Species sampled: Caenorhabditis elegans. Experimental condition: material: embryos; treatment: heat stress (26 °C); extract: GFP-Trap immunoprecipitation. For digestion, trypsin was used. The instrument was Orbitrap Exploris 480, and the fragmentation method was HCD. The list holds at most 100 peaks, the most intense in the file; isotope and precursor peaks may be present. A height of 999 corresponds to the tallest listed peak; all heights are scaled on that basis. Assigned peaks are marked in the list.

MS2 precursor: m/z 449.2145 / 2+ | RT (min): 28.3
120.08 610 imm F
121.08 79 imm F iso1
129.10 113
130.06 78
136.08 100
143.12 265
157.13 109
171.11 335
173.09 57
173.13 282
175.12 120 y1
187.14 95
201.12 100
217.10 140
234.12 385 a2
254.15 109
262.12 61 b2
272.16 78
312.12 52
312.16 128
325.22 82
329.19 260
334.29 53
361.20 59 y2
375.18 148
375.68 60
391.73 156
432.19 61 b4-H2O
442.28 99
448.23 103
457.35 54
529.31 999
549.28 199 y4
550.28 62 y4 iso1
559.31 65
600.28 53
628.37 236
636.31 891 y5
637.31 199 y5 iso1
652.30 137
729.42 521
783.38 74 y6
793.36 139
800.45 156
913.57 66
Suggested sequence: NFSTSWR
P(correct): 95%
Chemical formula: C40H56N12O12
Theoretical neutral mass: 896.4141 Da
Share of listed intensity explained: 34%
Cleavages seen: 5 of 6
Source protein: Spectrin beta chain (unc-70, E0AHA7)
Location: 252-258
Taxon: Caenorhabditis elegans